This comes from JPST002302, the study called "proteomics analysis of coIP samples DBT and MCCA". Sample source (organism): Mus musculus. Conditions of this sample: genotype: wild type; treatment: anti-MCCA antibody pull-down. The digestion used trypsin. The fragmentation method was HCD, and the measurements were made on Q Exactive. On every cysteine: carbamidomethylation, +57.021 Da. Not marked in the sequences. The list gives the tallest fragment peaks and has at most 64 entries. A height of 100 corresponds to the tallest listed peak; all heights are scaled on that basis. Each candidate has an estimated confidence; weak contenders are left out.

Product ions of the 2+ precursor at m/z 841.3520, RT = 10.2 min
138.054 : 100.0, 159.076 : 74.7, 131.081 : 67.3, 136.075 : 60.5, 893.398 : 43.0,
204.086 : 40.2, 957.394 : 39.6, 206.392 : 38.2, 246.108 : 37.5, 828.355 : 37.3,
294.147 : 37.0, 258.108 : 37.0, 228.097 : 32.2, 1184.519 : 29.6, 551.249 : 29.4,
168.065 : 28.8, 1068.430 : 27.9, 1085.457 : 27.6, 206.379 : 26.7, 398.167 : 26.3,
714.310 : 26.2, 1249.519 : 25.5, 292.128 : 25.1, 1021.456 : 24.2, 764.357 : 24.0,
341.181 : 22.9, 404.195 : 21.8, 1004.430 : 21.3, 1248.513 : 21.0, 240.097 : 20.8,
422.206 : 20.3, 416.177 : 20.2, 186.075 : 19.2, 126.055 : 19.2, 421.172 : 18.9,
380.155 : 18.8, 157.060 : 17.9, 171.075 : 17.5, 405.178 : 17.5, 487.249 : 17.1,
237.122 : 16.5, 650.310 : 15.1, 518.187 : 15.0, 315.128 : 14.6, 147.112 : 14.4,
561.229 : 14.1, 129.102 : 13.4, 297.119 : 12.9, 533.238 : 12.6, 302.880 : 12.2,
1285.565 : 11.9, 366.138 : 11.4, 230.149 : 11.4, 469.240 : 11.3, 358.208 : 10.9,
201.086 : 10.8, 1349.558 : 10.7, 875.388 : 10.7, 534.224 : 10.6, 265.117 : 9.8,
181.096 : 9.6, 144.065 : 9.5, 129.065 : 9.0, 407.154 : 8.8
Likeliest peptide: SASSTYQENYEQM[+15.9949]K
ID confidence: firm
Modified residues: oxidation on M13
Chemical formula: C69H104N18O29S
Calculated monoisotopic mass: 1680.6937 Da
Share of listed intensity explained: 66%
Protein: Methylcrotonoyl-CoA carboxylase beta chain, mitochondrial (Mccc2, Q3ULD5)
Species: Mus musculus
Measured neutral mass: 1680.689 Da
Termini: one end was not made by the enzyme
Fragment annotation:
129.10 y(1)-H2O
131.08 a(2)
136.08 Y immonium
147.11 y(1)
159.08 b(2)
228.10 b(3)-H2O
230.15 y(2)-CH4SO
237.12 int(TY-CO)
240.10 int(QE-H2O)
246.11 b(3)
258.11 int(QE)
265.12 int(TY)
292.13 int(YQ)
294.15 y(2)
315.13 b(4)-H2O
358.21 y(3)-CH4SO
404.20 y(3)-H2O
405.18 y(3)-NH3
407.15 int(ENY)
416.18 b(5)-H2O
421.17 int(YQE)
422.21 y(3)
487.25 y(4)-CH4SO
533.24 y(4)-H2O
534.22 y(4)-NH3
551.25 y(4)
650.31 y(5)-CH4SO
714.31 y(5)
764.36 y(6)-CH4SO
828.36 y(6)
893.40 y(7)-CH4SO
957.39 y(7)
1021.46 y(8)-CH4SO
1068.43 y(8)-NH3
1085.46 y(8)
1184.52 y(9)-CH4SO
1248.51 y(9)
1249.52 y(9) M+1
1285.57 y(10)-CH4SO
1349.56 y(10)